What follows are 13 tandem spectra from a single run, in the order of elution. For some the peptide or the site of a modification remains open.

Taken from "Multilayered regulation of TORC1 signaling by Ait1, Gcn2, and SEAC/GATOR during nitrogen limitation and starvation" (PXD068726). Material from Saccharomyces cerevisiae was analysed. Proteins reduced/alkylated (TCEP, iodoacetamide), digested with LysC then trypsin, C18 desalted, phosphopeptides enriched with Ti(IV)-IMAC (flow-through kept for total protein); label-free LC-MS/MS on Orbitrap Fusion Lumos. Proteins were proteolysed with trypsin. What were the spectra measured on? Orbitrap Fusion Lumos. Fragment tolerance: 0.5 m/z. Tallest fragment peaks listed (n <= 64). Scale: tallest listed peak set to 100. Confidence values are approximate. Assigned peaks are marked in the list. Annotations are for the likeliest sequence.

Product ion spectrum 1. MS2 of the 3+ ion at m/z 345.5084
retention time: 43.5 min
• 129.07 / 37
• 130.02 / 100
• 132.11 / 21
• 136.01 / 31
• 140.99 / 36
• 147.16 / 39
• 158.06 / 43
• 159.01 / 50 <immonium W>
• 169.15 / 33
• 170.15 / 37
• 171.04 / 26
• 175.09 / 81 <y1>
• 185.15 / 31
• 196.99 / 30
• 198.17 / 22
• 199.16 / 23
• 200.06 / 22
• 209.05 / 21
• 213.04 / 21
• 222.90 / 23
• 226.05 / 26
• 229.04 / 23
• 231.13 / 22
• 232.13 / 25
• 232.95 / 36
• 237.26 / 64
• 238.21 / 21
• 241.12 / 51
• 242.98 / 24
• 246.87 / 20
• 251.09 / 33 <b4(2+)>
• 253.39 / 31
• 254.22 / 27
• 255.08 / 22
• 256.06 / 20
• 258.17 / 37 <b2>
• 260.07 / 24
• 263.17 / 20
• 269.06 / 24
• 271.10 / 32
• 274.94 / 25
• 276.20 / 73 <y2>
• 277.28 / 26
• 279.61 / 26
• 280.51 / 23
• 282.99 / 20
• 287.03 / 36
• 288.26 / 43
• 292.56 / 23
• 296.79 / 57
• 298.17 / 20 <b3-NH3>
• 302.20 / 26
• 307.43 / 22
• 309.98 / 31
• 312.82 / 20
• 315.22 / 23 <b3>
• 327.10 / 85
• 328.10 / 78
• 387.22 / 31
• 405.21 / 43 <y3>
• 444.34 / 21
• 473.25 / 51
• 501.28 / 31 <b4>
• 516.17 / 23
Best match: TRGWEETR
Match confidence: 0.75
Competing matches: other (confidence 0.25)
Measured neutral mass: 1033.503 Da

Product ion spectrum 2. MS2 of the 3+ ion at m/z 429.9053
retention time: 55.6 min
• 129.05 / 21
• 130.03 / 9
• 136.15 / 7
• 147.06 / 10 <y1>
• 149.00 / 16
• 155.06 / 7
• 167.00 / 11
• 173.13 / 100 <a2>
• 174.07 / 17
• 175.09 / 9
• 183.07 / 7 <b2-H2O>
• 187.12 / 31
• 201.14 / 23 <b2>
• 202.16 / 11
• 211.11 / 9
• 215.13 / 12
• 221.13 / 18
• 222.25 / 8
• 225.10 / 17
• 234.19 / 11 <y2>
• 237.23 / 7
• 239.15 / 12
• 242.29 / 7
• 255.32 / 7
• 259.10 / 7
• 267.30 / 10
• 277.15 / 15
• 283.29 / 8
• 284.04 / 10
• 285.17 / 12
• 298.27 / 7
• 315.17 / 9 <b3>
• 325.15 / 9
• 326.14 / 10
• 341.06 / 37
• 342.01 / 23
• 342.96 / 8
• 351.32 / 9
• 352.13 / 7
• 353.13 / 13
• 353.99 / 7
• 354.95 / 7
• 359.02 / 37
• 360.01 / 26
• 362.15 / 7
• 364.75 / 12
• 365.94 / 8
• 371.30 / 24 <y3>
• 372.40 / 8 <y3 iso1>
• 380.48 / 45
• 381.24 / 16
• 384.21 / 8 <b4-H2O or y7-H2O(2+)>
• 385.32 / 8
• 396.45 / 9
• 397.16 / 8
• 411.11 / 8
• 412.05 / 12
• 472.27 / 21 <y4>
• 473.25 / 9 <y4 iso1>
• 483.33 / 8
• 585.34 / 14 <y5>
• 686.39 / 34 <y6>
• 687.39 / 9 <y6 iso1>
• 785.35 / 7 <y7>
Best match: SLNSTVTITHSK
Match confidence: 0.99
Matched intensity: 32%
Bond coverage: 9 of 11
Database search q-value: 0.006
Protein match: C-1-tetrahydrofolate synthase, cytoplasmic (ADE3, P07245)
Protein's organism: Saccharomyces cerevisiae
Measured neutral mass: 1286.694 Da

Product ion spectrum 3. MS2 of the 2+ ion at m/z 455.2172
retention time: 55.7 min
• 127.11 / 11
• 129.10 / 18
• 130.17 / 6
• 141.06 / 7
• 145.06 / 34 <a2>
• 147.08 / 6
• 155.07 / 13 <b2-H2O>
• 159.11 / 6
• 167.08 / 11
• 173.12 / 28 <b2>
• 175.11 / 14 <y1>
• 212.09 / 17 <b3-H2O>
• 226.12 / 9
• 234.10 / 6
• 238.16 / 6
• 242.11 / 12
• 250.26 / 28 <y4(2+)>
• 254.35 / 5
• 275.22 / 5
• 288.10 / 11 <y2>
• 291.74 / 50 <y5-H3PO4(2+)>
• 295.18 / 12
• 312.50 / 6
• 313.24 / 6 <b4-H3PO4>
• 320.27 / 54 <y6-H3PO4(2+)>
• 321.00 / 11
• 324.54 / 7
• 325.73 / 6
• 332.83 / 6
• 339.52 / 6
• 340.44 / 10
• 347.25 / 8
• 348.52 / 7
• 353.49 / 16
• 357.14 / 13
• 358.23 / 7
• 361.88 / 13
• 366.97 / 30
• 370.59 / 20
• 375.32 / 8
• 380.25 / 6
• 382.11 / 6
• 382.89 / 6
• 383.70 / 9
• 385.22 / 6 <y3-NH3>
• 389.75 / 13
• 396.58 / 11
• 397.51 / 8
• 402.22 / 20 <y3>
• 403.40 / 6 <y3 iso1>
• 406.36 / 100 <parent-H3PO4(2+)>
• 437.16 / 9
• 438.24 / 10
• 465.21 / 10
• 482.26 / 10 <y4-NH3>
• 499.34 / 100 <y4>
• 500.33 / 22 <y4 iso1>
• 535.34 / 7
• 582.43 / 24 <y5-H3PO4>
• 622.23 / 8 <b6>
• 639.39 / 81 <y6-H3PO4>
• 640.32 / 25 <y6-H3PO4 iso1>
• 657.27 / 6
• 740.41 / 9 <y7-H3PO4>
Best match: ATGT[+79.9663]PNLR
Match confidence: 0.99
Matched intensity: 63%
Bond coverage: 5 of 7
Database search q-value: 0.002
Protein match: Styryl dye vacuolar localization protein 3 (SVL3, Q03088)
Protein's organism: Saccharomyces cerevisiae
Measured neutral mass: 908.420 Da

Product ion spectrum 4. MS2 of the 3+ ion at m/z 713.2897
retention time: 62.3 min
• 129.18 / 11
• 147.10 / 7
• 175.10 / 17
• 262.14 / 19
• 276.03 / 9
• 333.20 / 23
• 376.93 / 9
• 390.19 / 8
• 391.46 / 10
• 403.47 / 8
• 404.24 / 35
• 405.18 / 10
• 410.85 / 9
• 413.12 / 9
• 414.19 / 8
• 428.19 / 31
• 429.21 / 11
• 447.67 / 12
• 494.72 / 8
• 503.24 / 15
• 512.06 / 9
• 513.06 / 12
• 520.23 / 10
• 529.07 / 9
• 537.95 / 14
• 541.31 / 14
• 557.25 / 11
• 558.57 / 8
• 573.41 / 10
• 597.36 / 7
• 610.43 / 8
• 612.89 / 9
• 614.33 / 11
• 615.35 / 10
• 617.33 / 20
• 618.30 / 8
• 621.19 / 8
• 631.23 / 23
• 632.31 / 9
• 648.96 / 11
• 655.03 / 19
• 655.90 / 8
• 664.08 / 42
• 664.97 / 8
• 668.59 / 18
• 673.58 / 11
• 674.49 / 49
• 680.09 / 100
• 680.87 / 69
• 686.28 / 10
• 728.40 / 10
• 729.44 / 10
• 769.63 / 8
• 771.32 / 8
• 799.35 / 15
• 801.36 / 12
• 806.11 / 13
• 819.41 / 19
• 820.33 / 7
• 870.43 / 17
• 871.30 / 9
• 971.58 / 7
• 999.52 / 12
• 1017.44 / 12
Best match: unidentified
Measured neutral mass: 2136.847 Da

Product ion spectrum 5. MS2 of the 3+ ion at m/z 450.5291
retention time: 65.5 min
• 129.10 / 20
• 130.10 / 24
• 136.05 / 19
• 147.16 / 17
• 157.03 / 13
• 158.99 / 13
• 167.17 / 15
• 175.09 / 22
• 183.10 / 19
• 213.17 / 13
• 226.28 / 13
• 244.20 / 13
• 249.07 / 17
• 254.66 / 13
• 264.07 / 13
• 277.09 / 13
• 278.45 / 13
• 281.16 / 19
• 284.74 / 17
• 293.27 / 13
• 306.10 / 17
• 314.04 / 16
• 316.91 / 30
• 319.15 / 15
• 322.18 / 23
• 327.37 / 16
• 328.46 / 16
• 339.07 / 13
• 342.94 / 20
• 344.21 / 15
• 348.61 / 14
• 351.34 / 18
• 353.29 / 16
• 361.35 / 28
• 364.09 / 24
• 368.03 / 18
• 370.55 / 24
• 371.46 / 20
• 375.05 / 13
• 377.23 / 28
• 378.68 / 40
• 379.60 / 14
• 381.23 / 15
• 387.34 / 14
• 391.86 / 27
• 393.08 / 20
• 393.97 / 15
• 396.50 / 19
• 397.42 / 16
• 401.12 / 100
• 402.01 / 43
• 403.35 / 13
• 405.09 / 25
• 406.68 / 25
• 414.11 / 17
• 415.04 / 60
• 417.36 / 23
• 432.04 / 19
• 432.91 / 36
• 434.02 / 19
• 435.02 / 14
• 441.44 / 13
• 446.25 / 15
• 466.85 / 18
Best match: no confident match
Measured neutral mass: 1348.565 Da

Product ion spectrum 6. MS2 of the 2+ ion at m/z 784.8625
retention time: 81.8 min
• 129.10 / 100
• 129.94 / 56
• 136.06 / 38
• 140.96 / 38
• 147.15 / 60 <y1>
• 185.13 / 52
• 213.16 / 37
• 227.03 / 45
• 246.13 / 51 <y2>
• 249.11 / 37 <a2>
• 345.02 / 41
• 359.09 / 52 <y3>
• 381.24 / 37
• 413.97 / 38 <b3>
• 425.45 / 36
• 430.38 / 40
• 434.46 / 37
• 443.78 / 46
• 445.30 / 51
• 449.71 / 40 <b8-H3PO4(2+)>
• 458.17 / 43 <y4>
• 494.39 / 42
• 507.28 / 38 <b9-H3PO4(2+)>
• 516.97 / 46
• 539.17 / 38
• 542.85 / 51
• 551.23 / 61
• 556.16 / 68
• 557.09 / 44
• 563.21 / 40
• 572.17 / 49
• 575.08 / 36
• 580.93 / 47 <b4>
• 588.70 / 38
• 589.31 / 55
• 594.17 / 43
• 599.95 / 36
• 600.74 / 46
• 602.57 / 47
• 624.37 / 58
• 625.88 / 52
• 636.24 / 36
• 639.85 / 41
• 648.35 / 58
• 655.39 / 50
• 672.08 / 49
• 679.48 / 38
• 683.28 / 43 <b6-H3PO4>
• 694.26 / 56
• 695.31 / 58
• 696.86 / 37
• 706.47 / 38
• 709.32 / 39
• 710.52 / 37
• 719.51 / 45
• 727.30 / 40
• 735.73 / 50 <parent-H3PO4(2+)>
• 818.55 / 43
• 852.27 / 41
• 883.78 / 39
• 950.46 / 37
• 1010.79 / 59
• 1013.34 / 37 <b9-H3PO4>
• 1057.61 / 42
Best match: M[+15.9949]EHS[+79.9663]SLSQDVLVK
Match confidence: 0.40
Competing matches: M[+15.9949]EHSSLS[+79.9663]QDVLVK (confidence 0.25); M[+15.9949]EHSS[+79.9663]LSQDVLVK (confidence 0.15); other (confidence 0.20)
These differ only in where the modification sits.
Protein match: Kelch repeat-containing protein 1 (KEL1, P38853)
Protein's organism: Saccharomyces cerevisiae
Measured neutral mass: 1567.710 Da

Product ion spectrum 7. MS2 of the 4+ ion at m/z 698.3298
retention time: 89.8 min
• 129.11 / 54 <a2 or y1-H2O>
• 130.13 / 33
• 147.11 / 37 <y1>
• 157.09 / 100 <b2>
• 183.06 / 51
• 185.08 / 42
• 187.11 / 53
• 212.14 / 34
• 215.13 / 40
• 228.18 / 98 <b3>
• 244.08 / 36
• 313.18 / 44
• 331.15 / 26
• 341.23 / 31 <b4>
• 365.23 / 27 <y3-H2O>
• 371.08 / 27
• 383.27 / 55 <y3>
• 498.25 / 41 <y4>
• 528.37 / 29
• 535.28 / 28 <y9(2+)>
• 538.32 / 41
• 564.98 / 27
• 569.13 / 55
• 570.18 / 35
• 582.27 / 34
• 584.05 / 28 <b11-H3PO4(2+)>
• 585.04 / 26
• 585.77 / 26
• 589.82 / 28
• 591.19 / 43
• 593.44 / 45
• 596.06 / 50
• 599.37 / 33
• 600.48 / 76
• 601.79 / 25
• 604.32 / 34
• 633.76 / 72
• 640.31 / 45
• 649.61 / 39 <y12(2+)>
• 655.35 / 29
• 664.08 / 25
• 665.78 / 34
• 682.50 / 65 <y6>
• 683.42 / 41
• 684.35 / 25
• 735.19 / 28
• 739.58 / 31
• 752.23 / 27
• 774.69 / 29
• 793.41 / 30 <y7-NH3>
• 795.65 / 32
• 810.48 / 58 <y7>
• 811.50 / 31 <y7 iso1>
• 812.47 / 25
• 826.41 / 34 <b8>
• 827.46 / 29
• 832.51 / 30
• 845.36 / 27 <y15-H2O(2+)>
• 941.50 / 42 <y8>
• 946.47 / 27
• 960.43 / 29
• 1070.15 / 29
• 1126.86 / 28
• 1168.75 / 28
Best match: VGAITIDRC[+57.0215]PT[+79.9663]NDGNGQMQLADHVK
Match confidence: 0.70
Competing matches: VGAIT[+79.9663]IDRC[+57.0215]PTNDGNGQMQLADHVK (confidence 0.30)
These differ only in where the modification sits.
Protein match: Calcipressin-like protein (RCN1, P36054)
Protein's organism: Saccharomyces cerevisiae
Measured neutral mass: 2789.290 Da

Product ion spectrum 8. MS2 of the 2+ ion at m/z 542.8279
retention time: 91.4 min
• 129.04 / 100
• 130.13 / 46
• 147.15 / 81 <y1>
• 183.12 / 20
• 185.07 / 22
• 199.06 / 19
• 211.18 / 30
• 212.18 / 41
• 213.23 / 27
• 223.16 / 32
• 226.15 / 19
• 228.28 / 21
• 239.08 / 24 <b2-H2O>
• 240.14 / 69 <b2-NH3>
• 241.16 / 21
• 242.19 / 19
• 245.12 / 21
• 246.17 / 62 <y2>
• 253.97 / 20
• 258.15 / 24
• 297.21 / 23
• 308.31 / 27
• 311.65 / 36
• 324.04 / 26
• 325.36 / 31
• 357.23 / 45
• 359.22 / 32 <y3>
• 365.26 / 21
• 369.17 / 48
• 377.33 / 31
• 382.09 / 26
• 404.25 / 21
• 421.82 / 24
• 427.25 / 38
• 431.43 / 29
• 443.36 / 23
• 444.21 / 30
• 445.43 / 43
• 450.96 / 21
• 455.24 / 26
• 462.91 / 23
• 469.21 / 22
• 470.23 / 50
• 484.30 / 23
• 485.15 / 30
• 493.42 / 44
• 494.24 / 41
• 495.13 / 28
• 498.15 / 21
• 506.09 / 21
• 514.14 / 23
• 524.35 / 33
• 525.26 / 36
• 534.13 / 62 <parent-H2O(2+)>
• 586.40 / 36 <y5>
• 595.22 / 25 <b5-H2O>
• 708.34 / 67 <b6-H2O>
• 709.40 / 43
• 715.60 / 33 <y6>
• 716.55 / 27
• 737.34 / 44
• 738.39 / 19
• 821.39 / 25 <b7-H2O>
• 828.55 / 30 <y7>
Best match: QQLENLLVK
Match confidence: 0.95
Matched intensity: 26%
Bond coverage: 6 of 8
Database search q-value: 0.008
Protein match: Eukaryotic translation initiation factor 3 subunit A (RPG1, P38249)
Protein's organism: Saccharomyces cerevisiae
Measured neutral mass: 1083.641 Da

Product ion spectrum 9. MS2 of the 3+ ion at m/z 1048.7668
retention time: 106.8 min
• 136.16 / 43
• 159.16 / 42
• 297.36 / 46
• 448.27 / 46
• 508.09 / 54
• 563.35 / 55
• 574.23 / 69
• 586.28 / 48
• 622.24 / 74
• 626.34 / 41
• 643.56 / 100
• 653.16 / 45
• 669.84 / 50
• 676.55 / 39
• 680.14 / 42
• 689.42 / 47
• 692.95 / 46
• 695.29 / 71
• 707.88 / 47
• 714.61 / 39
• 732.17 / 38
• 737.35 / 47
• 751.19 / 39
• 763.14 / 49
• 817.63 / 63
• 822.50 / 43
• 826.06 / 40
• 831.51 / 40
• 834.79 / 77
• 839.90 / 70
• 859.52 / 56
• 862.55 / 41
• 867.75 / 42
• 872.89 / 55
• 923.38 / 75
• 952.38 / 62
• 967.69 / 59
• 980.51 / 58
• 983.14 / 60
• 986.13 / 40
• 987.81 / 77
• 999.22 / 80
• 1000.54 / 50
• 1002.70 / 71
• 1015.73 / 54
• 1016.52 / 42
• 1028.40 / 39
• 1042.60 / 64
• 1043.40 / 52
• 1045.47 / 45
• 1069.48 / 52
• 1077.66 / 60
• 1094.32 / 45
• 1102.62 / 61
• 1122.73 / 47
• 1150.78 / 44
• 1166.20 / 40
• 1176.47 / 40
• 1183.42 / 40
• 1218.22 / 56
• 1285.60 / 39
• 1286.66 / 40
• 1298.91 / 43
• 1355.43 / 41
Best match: unassigned
Measured neutral mass: 3143.279 Da

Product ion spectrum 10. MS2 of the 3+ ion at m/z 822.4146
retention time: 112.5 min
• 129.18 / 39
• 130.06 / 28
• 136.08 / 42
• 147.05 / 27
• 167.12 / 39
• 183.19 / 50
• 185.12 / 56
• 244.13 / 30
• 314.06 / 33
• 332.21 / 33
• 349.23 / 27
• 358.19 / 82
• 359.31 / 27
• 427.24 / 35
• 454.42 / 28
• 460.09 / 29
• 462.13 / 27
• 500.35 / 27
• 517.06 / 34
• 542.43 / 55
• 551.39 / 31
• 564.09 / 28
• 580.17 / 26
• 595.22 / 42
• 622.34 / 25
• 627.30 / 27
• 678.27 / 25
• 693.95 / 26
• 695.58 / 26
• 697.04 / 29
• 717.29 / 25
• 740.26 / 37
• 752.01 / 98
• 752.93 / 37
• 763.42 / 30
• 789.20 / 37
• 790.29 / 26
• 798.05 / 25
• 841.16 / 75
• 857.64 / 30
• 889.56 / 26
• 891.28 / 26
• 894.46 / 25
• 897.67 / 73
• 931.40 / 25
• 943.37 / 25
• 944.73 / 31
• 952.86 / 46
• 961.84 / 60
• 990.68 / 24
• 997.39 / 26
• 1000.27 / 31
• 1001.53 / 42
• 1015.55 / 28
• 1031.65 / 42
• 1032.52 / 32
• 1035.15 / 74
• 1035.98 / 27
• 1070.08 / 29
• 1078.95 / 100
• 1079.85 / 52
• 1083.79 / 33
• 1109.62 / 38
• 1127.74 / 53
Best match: none found
Measured neutral mass: 2464.222 Da

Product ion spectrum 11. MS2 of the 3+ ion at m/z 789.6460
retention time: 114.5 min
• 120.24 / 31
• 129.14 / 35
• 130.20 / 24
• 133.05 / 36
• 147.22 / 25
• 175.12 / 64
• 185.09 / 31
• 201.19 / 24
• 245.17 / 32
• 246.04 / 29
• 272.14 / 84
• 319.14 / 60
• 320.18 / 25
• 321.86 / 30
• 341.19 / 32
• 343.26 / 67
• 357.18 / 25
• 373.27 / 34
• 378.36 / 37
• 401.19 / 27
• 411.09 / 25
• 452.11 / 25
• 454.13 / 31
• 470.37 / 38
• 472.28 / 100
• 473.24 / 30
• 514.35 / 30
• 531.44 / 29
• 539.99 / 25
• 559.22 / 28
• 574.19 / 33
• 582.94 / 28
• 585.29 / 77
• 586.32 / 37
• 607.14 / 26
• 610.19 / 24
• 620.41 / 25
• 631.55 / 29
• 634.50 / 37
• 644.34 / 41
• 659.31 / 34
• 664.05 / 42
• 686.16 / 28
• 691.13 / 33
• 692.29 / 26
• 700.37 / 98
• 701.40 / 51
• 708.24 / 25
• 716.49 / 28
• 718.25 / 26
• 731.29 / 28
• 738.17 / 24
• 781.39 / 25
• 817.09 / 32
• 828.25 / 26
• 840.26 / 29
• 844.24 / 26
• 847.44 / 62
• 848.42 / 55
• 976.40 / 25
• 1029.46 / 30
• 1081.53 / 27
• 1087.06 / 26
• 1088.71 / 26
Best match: unidentified
Measured neutral mass: 2365.916 Da

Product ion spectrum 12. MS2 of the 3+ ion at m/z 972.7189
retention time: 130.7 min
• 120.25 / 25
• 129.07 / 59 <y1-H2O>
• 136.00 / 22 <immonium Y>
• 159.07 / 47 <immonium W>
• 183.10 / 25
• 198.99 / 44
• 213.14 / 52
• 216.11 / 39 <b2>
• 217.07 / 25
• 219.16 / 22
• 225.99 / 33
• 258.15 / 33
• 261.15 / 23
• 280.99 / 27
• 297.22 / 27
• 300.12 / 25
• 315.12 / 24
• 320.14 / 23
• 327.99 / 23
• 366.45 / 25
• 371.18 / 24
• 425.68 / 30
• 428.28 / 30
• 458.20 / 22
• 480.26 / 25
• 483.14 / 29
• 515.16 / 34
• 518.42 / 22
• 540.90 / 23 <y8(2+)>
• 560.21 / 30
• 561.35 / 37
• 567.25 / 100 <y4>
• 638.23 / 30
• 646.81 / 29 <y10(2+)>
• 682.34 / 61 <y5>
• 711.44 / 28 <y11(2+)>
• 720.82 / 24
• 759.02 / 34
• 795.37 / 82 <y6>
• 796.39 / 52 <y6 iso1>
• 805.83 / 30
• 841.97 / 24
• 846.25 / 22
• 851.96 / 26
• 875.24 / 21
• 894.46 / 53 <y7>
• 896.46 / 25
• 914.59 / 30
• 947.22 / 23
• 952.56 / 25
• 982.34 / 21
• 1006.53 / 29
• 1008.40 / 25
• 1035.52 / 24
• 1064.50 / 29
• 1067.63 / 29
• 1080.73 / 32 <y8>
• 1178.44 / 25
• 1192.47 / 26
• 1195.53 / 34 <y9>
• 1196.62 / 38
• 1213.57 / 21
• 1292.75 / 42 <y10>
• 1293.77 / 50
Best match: TNEDDS[+79.9663]ENLS[+79.9663]DDEPDWVIDTYRK
Match confidence: 0.90
Matched intensity: 34%
Bond coverage: 9 of 22
Protein match: ATP-dependent DNA helicase CHL1 (CHL1, P22516)
Protein's organism: Saccharomyces cerevisiae
Measured neutral mass: 2915.135 Da

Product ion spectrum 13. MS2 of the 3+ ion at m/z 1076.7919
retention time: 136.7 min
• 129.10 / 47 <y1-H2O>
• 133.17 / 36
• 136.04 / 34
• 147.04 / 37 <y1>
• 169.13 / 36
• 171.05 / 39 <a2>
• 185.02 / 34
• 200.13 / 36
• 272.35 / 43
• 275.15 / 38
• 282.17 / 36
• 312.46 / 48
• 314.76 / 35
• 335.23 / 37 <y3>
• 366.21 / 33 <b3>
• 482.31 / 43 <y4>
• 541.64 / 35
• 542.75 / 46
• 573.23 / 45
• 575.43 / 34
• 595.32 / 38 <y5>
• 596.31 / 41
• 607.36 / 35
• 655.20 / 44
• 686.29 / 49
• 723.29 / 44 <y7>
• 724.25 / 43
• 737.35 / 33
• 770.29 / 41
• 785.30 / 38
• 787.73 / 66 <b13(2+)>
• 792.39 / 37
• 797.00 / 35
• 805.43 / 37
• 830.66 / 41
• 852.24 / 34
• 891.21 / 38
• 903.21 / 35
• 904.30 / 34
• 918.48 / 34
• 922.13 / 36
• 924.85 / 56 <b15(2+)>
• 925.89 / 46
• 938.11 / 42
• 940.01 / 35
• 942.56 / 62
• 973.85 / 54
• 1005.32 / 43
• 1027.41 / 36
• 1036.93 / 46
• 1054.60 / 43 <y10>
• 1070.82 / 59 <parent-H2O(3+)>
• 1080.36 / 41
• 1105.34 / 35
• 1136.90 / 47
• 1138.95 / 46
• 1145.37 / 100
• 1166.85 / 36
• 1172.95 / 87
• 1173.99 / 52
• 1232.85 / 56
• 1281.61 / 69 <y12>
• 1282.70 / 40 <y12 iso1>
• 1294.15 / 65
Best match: VVS[+79.9663]HSDES[+79.9663]TDDELC[+57.0215]NVNLTETGAIFTSK
Match confidence: 0.15
Competing matches: VVS[+79.9663]HSDEST[+79.9663]DDELC[+57.0215]NVNLTETGAIFTSK (confidence 0.10); VVSHS[+79.9663]DES[+79.9663]TDDELC[+57.0215]NVNLTETGAIFTSK (confidence 0.10); VVSHS[+79.9663]DEST[+79.9663]DDELC[+57.0215]NVNLTETGAIFTSK (confidence 0.10); other (confidence 0.55)
These differ only in where the modification sits.
Measured neutral mass: 3227.354 Da